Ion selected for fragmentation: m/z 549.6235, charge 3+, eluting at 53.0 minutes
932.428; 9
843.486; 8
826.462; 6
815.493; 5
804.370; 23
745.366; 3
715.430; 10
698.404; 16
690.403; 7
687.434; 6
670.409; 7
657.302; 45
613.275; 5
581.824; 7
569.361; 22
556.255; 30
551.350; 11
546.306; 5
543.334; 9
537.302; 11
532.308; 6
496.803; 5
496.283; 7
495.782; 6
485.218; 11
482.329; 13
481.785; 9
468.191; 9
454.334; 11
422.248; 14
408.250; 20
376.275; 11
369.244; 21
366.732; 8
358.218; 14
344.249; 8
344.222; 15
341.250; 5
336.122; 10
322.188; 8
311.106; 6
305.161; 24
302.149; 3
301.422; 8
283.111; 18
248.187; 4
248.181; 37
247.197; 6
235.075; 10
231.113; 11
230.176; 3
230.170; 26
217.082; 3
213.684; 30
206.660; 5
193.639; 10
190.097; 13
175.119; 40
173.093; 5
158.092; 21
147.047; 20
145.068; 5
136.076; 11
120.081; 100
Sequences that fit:
1. [+229.1629]-RISEQFTAM[+31.9898]FR (strong)
Modified residues: a TMT 6/10/11-plex tag on the N-terminus and dioxidation on M9
Theoretical neutral mass: 1645.8449 Da
Error: +2.3 ppm
Bond coverage: 8 of 10
Annotated peaks:
175.119 → y1
322.188 → y2
485.218 → y3
556.255 → y4
657.302 → y5
804.370 → y6
932.428 → y7
193.639 → b1++
715.430 → b4
358.218 → b4++
843.486 → b5
422.248 → b5++
495.782 → b6++
546.306 → b7++
581.824 → b8++
158.092 → y1-NH3
305.161 → y2-NH3
468.191 → y3-NH3
482.329 → b2-NH3
569.361 → b3-NH3
698.404 → b4-NH3
826.462 → b5-NH3
537.302 → b7-H2O++
687.434 → a4
815.493 → a5
173.093 → internal-TA
217.082 → internal-SE
235.075 → internal-AM[+31.9898]
283.111 → internal-M[+31.9898]F-CO
311.106 → internal-M[+31.9898]F
336.122 → internal-TAM[+31.9898]
120.081 → imm F
230.170 → tag ion
496.283 → b6++ M+1

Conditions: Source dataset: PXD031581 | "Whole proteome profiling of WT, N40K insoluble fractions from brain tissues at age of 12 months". The analysed material came from Mus musculus. Sample conditions: run type: fraction series; material: hippocampus; time: 12 months of age; extract: RIPA-insoluble fraction (8 M urea, 2% SDS); tmt mix: wild type and N40K transgenic; fraction: 28. For digestion, trypsin was used. Mass spectrometer Q Exactive HF, fragmentation HCD.